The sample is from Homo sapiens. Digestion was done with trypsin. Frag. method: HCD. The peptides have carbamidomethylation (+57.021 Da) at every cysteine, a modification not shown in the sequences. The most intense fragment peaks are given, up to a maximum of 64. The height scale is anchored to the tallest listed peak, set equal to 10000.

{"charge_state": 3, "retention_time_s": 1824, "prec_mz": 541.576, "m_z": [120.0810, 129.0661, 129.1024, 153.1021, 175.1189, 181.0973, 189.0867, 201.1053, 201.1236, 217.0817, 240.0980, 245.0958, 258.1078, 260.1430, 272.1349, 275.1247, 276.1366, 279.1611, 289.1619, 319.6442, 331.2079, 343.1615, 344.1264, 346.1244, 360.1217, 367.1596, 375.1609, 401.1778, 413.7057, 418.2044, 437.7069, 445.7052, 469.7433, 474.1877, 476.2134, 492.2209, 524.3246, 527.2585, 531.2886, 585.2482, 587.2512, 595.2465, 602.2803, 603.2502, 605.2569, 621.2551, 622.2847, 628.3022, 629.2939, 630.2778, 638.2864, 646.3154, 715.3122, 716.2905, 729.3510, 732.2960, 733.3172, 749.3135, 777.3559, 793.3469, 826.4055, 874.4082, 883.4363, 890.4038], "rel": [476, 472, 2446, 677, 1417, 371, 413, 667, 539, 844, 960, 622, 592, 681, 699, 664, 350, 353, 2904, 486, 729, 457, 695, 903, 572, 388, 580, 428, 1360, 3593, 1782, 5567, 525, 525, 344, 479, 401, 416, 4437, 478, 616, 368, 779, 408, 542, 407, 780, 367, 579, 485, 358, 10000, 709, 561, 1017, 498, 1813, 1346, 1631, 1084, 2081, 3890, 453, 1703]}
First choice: MKSEEQPM[+15.9949]DLENR
Reliability: 50%
Alternatives: M[+15.9949]KSEEQPMDLENR, 45%
The peaks do not settle the modification site.
Protein: Remodeling and spacing factor 1 (RSF1, Q96T23)
Residues: 253-265
Precursor neutral mass: 1621.706 Da
Peak identities, assuming the first: 646.3154 -> y5 | 445.7052 -> y7²⁺ | 531.2886 -> y4 | 418.2044 -> y3 | 289.1619 -> y2 | 826.4055 -> y7-CH4SO | 733.3172 -> b6 | 890.4038 -> y7 | 175.1189 -> y1 | 413.7057 -> y7-CH4SO²⁺ | 793.3469 -> y6 | 729.3510 -> y6-CH4SO | 240.0980 -> int EQ-H2O | 346.1244 -> int SEE | 217.0817 -> int SE | 715.3122 -> b6-H2O | 272.1349 -> y2-NH3 | 260.1430 -> b2 | 245.0958 -> int PM[+15.9949] | 587.2512 -> b5-H2O | 258.1078 -> int EQ | 629.2939 -> y5-NH3 | 360.1217 -> int PM[+15.9949]D | 716.2905 -> b6-NH3 | 605.2569 -> b5 | 401.1778 -> y3-NH3 | 189.0867 -> int SE-CO | 367.1596 -> b6²⁺ | 628.3022 -> y5-H2O | 476.2134 -> b4